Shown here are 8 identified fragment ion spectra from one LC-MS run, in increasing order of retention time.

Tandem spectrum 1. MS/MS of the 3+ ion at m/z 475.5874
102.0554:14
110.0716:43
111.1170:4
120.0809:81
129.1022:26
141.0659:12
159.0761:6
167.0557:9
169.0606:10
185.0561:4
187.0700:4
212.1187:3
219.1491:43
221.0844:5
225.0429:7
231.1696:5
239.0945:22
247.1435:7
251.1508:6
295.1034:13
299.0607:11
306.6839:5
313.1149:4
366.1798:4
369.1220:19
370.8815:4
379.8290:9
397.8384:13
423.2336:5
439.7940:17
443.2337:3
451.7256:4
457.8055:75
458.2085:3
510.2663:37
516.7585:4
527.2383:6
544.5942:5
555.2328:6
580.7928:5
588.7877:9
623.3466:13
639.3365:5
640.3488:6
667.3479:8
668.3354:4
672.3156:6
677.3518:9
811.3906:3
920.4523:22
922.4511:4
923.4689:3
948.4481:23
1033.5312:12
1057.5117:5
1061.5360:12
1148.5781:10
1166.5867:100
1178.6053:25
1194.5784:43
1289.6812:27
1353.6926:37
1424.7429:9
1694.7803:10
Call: FVKQHLC(+57.02)GSHLV (99%)
Mods: carbamidomethylation on C7 | Protein's organism: Mus musculus | Precursor neutral mass: 1423.740 Da | Residues the ladder does not order: K3-Q4, C7-S9, L11-V12
Assignments:
102.0554:14 n/a
110.0716:43 imm H
111.1170:4 n/a
120.0809:81 imm F
129.1022:26 n/a
141.0659:12 n/a
159.0761:6 n/a
167.0557:9 n/a
169.0606:10 n/a
185.0561:4 n/a
187.0700:4 n/a
212.1187:3 n/a
219.1491:43 a2
221.0844:5 n/a
225.0429:7 n/a
231.1696:5 y2
239.0945:22 n/a
247.1435:7 b2
251.1508:6 n/a
295.1034:13 n/a
299.0607:11 n/a
306.6839:5 n/a
313.1149:4 n/a
366.1798:4 n/a
369.1220:19 n/a
370.8815:4 n/a
379.8290:9 n/a
397.8384:13 n/a
423.2336:5 n/a
439.7940:17 n/a
443.2337:3 n/a
451.7256:4 n/a
457.8055:75 n/a
458.2085:3 n/a
510.2663:37 n/a
516.7585:4 y9-H2O^2
527.2383:6 n/a
544.5942:5 n/a
555.2328:6 n/a
580.7928:5 y10-H2O^2
588.7877:9 b10-H2O^2
623.3466:13 n/a
639.3365:5 y11^2
640.3488:6 b5
667.3479:8 n/a
668.3354:4 n/a
672.3156:6 y6
677.3518:9 n/a
811.3906:3 n/a
920.4523:22 n/a
922.4511:4 y8
923.4689:3 n/a
948.4481:23 n/a
1033.5312:12 n/a
1057.5117:5 b9
1061.5360:12 n/a
1148.5781:10 n/a
1166.5867:100 a10
1178.6053:25 y10
1194.5784:43 b10
1289.6812:27 n/a
1353.6926:37 n/a
1424.7429:9 parent
1694.7803:10 n/a

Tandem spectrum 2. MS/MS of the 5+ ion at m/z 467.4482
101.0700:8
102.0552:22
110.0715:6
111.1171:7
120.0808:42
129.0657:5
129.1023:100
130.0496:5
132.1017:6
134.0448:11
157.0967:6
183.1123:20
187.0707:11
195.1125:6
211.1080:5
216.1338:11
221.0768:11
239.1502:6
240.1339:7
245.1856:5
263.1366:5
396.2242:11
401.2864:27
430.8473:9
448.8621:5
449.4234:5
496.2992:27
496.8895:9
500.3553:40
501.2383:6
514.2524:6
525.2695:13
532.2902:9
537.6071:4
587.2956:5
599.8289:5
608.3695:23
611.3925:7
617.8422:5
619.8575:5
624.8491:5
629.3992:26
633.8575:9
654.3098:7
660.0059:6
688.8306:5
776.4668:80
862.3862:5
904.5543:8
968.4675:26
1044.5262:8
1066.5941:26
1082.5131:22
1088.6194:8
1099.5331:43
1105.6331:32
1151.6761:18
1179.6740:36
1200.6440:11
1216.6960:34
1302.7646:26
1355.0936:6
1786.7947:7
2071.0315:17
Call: EVKGEEKGENQNSKFEVRLL (90%)
Mods: none | Protein's organism: Mus musculus | Precursor neutral mass: 2332.205 Da | Residues the ladder does not order: E1-Q11
Assignments:
101.0700:8 imm Q
102.0552:22 a1
110.0715:6 n/a
111.1171:7 n/a
120.0808:42 imm F
129.0657:5 n/a
129.1023:100 n/a
130.0496:5 n/a
132.1017:6 y1
134.0448:11 n/a
157.0967:6 n/a
183.1123:20 n/a
187.0707:11 internal GE
195.1125:6 n/a
211.1080:5 b2-H2O
216.1338:11 internal SK
221.0768:11 n/a
239.1502:6 n/a
240.1339:7 n/a
245.1856:5 y2
263.1366:5 b5-H2O^2
396.2242:11 b4-H2O
401.2864:27 y3
430.8473:9 n/a
448.8621:5 n/a
449.4234:5 n/a
496.2992:27 y8^2
496.8895:9 n/a
500.3553:40 y4
501.2383:6 n/a
514.2524:6 n/a
525.2695:13 b5-H2O
532.2902:9 internal FEVR
537.6071:4 n/a
587.2956:5 n/a
599.8289:5 n/a
608.3695:23 n/a
611.3925:7 y5-H2O
617.8422:5 n/a
619.8575:5 n/a
624.8491:5 n/a
629.3992:26 y5
633.8575:9 n/a
654.3098:7 b6-H2O
660.0059:6 n/a
688.8306:5 n/a
776.4668:80 y6
862.3862:5 n/a
904.5543:8 y7
968.4675:26 b9-H2O
1044.5262:8 n/a
1066.5941:26 n/a
1082.5131:22 b10-H2O
1088.6194:8 n/a
1099.5331:43 n/a
1105.6331:32 y9
1151.6761:18 n/a
1179.6740:36 n/a
1200.6440:11 n/a
1216.6960:34 n/a
1302.7646:26 n/a
1355.0936:6 n/a
1786.7947:7 n/a
2071.0315:17 b18-H2O

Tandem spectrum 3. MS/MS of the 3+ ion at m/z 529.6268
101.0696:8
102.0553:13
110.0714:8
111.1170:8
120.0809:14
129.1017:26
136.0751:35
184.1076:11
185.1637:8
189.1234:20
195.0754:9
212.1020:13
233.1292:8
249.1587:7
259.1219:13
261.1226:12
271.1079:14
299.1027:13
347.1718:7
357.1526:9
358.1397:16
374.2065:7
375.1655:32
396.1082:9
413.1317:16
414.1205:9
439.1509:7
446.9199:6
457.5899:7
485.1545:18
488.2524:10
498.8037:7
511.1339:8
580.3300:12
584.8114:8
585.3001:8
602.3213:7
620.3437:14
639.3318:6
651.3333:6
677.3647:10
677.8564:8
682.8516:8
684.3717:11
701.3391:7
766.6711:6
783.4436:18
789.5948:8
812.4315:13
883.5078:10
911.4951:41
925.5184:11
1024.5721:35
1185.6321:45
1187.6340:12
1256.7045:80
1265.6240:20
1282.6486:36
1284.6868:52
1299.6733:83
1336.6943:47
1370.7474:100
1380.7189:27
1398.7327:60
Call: NPYLQGKRLDNVVA (90%)
Mods: none | Protein's organism: Mus musculus | Precursor neutral mass: 1585.859 Da | Residues the ladder does not order: N1-P2, Q5-D10, V13-A14
Assignments:
101.0696:8 imm Q
102.0553:13 n/a
110.0714:8 n/a
111.1170:8 n/a
120.0809:14 n/a
129.1017:26 n/a
136.0751:35 imm Y
184.1076:11 a2
185.1637:8 n/a
189.1234:20 y2
195.0754:9 b2-NH3
212.1020:13 b2
233.1292:8 n/a
249.1587:7 n/a
259.1219:13 n/a
261.1226:12 n/a
271.1079:14 n/a
299.1027:13 n/a
347.1718:7 a3
357.1526:9 b3-H2O
358.1397:16 b3-NH3
374.2065:7 internal PYL
375.1655:32 b3
396.1082:9 n/a
413.1317:16 n/a
414.1205:9 n/a
439.1509:7 n/a
446.9199:6 n/a
457.5899:7 n/a
485.1545:18 n/a
488.2524:10 b4
498.8037:7 n/a
511.1339:8 n/a
580.3300:12 n/a
584.8114:8 b10-NH3^2
585.3001:8 n/a
602.3213:7 n/a
620.3437:14 n/a
639.3318:6 n/a
651.3333:6 n/a
677.3647:10 n/a
677.8564:8 n/a
682.8516:8 n/a
684.3717:11 n/a
701.3391:7 n/a
766.6711:6 n/a
783.4436:18 n/a
789.5948:8 n/a
812.4315:13 n/a
883.5078:10 n/a
911.4951:41 n/a
925.5184:11 n/a
1024.5721:35 n/a
1185.6321:45 b10
1187.6340:12 n/a
1256.7045:80 n/a
1265.6240:20 n/a
1282.6486:36 b11-NH3
1284.6868:52 n/a
1299.6733:83 b11
1336.6943:47 n/a
1370.7474:100 a12
1380.7189:27 b12-H2O
1398.7327:60 b12

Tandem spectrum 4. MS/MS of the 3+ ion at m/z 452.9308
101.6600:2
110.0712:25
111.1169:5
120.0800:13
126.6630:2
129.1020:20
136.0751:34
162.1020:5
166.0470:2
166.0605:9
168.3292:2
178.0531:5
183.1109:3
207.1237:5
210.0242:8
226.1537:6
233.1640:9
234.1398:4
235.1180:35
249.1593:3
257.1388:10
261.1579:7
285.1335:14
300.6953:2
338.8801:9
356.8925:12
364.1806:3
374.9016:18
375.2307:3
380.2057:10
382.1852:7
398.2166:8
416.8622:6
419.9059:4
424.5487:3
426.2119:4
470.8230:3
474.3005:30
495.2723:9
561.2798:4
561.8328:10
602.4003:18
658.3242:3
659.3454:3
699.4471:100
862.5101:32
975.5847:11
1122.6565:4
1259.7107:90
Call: PHFLYPKSRLV (98%)
Mods: none | Protein's organism: Mus musculus | Precursor neutral mass: 1355.771 Da | Residues the ladder does not order: S8-V11
Assignments:
101.6600:2 n/a
110.0712:25 imm H
111.1169:5 n/a
120.0800:13 imm F
126.6630:2 n/a
129.1020:20 n/a
136.0751:34 imm Y
162.1020:5 n/a
166.0470:2 n/a
166.0605:9 n/a
168.3292:2 n/a
178.0531:5 n/a
183.1109:3 n/a
207.1237:5 a2
210.0242:8 n/a
226.1537:6 internal PK
233.1640:9 internal FL-CO
234.1398:4 n/a
235.1180:35 b2
249.1593:3 n/a
257.1388:10 internal HF-CO
261.1579:7 internal FL
285.1335:14 internal HF
300.6953:2 n/a
338.8801:9 n/a
356.8925:12 n/a
364.1806:3 b3-H2O
374.9016:18 n/a
375.2307:3 n/a
380.2057:10 n/a
382.1852:7 b3
398.2166:8 internal HFL
416.8622:6 n/a
419.9059:4 n/a
424.5487:3 n/a
426.2119:4 n/a
470.8230:3 n/a
474.3005:30 y4
495.2723:9 b4
561.2798:4 internal HFLY
561.8328:10 y9^2
602.4003:18 y5
658.3242:3 b5
659.3454:3 n/a
699.4471:100 y6
862.5101:32 y7
975.5847:11 y8
1122.6565:4 y9
1259.7107:90 y10

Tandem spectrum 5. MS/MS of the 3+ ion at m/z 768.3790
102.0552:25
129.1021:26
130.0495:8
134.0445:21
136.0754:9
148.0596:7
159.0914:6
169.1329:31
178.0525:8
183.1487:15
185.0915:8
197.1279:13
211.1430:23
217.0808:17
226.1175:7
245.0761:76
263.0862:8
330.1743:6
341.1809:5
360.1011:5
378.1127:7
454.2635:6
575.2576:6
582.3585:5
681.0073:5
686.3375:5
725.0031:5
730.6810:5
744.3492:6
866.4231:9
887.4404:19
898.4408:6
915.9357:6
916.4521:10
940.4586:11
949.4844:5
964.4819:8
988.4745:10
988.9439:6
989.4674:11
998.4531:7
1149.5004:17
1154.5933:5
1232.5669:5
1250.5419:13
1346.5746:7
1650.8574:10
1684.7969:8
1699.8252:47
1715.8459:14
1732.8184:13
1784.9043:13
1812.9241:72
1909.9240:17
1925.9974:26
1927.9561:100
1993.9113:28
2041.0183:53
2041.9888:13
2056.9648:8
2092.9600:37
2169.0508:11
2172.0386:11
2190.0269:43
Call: IPVGSLKNEDTPNRQYLDED (99%)
Mods: none | Protein's organism: Mus musculus | Precursor neutral mass: 2302.115 Da | Residues the ladder does not order: G4-S5, L6-D10, P12-Y16
Assignments:
102.0552:25 imm E
129.1021:26 n/a
130.0495:8 n/a
134.0445:21 y1
136.0754:9 imm Y
148.0596:7 n/a
159.0914:6 n/a
169.1329:31 internal PV-CO
178.0525:8 n/a
183.1487:15 a2
185.0915:8 n/a
197.1279:13 internal PV
211.1430:23 b2
217.0808:17 internal DT
226.1175:7 n/a
245.0761:76 y2-H2O
263.0862:8 y2
330.1743:6 n/a
341.1809:5 internal PVGS
360.1011:5 y3-H2O
378.1127:7 y3
454.2635:6 b5
575.2576:6 y9^2
582.3585:5 internal PVGSLK
681.0073:5 n/a
686.3375:5 n/a
725.0031:5 n/a
730.6810:5 y19^3
744.3492:6 n/a
866.4231:9 n/a
887.4404:19 n/a
898.4408:6 b16-NH3^2
915.9357:6 n/a
916.4521:10 n/a
940.4586:11 n/a
949.4844:5 n/a
964.4819:8 n/a
988.4745:10 n/a
988.9439:6 y17-NH3^2
989.4674:11 n/a
998.4531:7 n/a
1149.5004:17 y9
1154.5933:5 b11
1232.5669:5 y10-H2O
1250.5419:13 y10
1346.5746:7 n/a
1650.8574:10 n/a
1684.7969:8 n/a
1699.8252:47 n/a
1715.8459:14 n/a
1732.8184:13 n/a
1784.9043:13 n/a
1812.9241:72 b16
1909.9240:17 n/a
1925.9974:26 b17
1927.9561:100 n/a
1993.9113:28 y17
2041.0183:53 b18
2041.9888:13 n/a
2056.9648:8 n/a
2092.9600:37 y18
2169.0508:11 n/a
2172.0386:11 y19-H2O
2190.0269:43 y19

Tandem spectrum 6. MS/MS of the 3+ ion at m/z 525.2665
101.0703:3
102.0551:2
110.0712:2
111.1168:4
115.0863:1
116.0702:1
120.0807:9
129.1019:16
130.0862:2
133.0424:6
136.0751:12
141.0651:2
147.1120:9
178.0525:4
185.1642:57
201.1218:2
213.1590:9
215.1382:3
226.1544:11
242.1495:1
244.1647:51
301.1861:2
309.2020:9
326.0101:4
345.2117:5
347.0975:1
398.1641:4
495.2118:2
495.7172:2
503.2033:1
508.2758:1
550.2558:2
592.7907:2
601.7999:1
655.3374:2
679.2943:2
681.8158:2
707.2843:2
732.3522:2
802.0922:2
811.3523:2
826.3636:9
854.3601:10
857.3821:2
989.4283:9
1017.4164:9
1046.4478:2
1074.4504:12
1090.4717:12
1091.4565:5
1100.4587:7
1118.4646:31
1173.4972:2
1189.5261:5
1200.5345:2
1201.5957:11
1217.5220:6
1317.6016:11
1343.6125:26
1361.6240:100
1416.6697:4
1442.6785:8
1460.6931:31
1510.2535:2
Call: LVC(+57.02)GERGFFYTPK (99%)
Mods: carbamidomethylation on C3 | Precursor neutral mass: 1572.778 Da | Residues the ladder does not order: G4-F8
Assignments:
101.0703:3 n/a
102.0551:2 imm E
110.0712:2 n/a
111.1168:4 n/a
115.0863:1 n/a
116.0702:1 n/a
120.0807:9 imm F
129.1019:16 y1-H2O
130.0862:2 y1-NH3
133.0424:6 imm C(cam)
136.0751:12 imm Y
141.0651:2 n/a
147.1120:9 y1
178.0525:4 n/a
185.1642:57 a2
201.1218:2 n/a
213.1590:9 b2
215.1382:3 n/a
226.1544:11 y2-H2O
242.1495:1 n/a
244.1647:51 y2
301.1861:2 n/a
309.2020:9 n/a
326.0101:4 n/a
345.2117:5 y3
347.0975:1 n/a
398.1641:4 n/a
495.2118:2 n/a
495.7172:2 n/a
503.2033:1 internal C(+57.02)GER
508.2758:1 y4
550.2558:2 n/a
592.7907:2 y10-NH3^2
601.7999:1 n/a
655.3374:2 y5
679.2943:2 n/a
681.8158:2 n/a
707.2843:2 n/a
732.3522:2 n/a
802.0922:2 n/a
811.3523:2 n/a
826.3636:9 n/a
854.3601:10 n/a
857.3821:2 n/a
989.4283:9 n/a
1017.4164:9 n/a
1046.4478:2 n/a
1074.4504:12 n/a
1090.4717:12 n/a
1091.4565:5 n/a
1100.4587:7 n/a
1118.4646:31 n/a
1173.4972:2 n/a
1189.5261:5 n/a
1200.5345:2 n/a
1201.5957:11 y10
1217.5220:6 n/a
1317.6016:11 n/a
1343.6125:26 y11-H2O
1361.6240:100 y11
1416.6697:4 n/a
1442.6785:8 y12-H2O
1460.6931:31 y12
1510.2535:2 n/a

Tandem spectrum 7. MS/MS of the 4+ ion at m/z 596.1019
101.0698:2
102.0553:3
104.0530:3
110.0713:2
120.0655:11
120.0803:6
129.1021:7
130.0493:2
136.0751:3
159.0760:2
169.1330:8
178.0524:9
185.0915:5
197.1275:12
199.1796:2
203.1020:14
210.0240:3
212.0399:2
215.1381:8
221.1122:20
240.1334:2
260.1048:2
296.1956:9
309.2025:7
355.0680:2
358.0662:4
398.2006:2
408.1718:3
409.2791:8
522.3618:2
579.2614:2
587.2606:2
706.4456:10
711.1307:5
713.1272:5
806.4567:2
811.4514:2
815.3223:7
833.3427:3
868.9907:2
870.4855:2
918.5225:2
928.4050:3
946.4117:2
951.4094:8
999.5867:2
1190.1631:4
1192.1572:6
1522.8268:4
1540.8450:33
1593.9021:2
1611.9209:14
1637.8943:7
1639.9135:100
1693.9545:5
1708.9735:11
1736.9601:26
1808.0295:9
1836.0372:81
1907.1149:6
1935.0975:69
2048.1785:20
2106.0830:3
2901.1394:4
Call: MQEKKKLIKDPGSGVPVVLITT (90%)
Mods: none | Protein's organism: Mus musculus | Precursor neutral mass: 2380.378 Da | Residues the ladder does not order: M1-Q2, E3-I8, K9-G14
Assignments:
101.0698:2 imm Q
102.0553:3 y1-H2O
104.0530:3 imm M
110.0713:2 n/a
120.0655:11 y1
120.0803:6 n/a
129.1021:7 n/a
130.0493:2 n/a
136.0751:3 n/a
159.0760:2 n/a
169.1330:8 internal VP-CO
178.0524:9 n/a
185.0915:5 n/a
197.1275:12 internal VP
199.1796:2 n/a
203.1020:14 y2-H2O
210.0240:3 n/a
212.0399:2 n/a
215.1381:8 internal IT
221.1122:20 y2
240.1334:2 n/a
260.1048:2 b2
296.1956:9 internal VPV
309.2025:7 n/a
355.0680:2 n/a
358.0662:4 n/a
398.2006:2 internal KDPG
408.1718:3 n/a
409.2791:8 internal PVVL
522.3618:2 internal PVVLI
579.2614:2 n/a
587.2606:2 n/a
706.4456:10 n/a
711.1307:5 n/a
713.1272:5 n/a
806.4567:2 n/a
811.4514:2 b15-H2O^2
815.3223:7 n/a
833.3427:3 n/a
868.9907:2 b16^2
870.4855:2 n/a
918.5225:2 b17^2
928.4050:3 n/a
946.4117:2 n/a
951.4094:8 n/a
999.5867:2 b8
1190.1631:4 n/a
1192.1572:6 n/a
1522.8268:4 b14-H2O
1540.8450:33 b14
1593.9021:2 n/a
1611.9209:14 a15
1637.8943:7 n/a
1639.9135:100 b15
1693.9545:5 n/a
1708.9735:11 a16
1736.9601:26 b16
1808.0295:9 a17
1836.0372:81 b17
1907.1149:6 a18
1935.0975:69 b18
2048.1785:20 b19
2106.0830:3 n/a
2901.1394:4 n/a

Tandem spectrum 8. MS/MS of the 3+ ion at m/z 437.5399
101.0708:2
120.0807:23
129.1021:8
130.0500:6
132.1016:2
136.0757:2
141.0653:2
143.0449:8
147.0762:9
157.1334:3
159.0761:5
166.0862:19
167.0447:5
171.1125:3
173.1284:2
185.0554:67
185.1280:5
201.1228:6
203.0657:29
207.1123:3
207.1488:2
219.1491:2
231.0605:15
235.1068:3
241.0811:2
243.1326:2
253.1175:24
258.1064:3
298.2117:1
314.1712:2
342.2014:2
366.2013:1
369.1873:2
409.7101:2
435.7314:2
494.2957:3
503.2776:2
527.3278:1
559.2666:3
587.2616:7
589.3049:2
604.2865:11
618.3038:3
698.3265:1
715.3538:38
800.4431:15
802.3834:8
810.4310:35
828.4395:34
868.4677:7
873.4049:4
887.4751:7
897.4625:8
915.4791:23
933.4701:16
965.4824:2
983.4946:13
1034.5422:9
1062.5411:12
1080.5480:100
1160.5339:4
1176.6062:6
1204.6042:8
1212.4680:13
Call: DDPDRSMKLSF (98%)
Mods: none | Protein's organism: Mus musculus | Precursor neutral mass: 1309.598 Da | Residues the ladder does not order: R5-M7
Assignments:
101.0708:2 n/a
120.0807:23 imm F
129.1021:8 n/a
130.0500:6 n/a
132.1016:2 n/a
136.0757:2 n/a
141.0653:2 n/a
143.0449:8 n/a
147.0762:9 n/a
157.1334:3 n/a
159.0761:5 n/a
166.0862:19 y1
167.0447:5 n/a
171.1125:3 n/a
173.1284:2 n/a
185.0554:67 n/a
185.1280:5 n/a
201.1228:6 n/a
203.0657:29 a2
207.1123:3 n/a
207.1488:2 n/a
219.1491:2 n/a
231.0605:15 b2
235.1068:3 y2-H2O
241.0811:2 n/a
243.1326:2 n/a
253.1175:24 y2
258.1064:3 n/a
298.2117:1 n/a
314.1712:2 n/a
342.2014:2 n/a
366.2013:1 y3
369.1873:2 internal PDR
409.7101:2 n/a
435.7314:2 n/a
494.2957:3 y4
503.2776:2 internal RSMK
527.3278:1 n/a
559.2666:3 n/a
587.2616:7 internal PDRSM
589.3049:2 n/a
604.2865:11 n/a
618.3038:3 n/a
698.3265:1 n/a
715.3538:38 internal PDRSMK
800.4431:15 n/a
802.3834:8 n/a
810.4310:35 n/a
828.4395:34 n/a
868.4677:7 y7
873.4049:4 n/a
887.4751:7 n/a
897.4625:8 n/a
915.4791:23 n/a
933.4701:16 n/a
965.4824:2 y8-H2O
983.4946:13 y8
1034.5422:9 n/a
1062.5411:12 y9-H2O
1080.5480:100 y9
1160.5339:4 n/a
1176.6062:6 n/a
1204.6042:8 n/a
1212.4680:13 n/a

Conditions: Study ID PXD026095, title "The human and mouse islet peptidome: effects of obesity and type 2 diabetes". The study covers Homo sapiens and Mus musculus. The experiment did not involve protease digestion of the sample. The mass spectrometer used for acquisition was Q Exactive.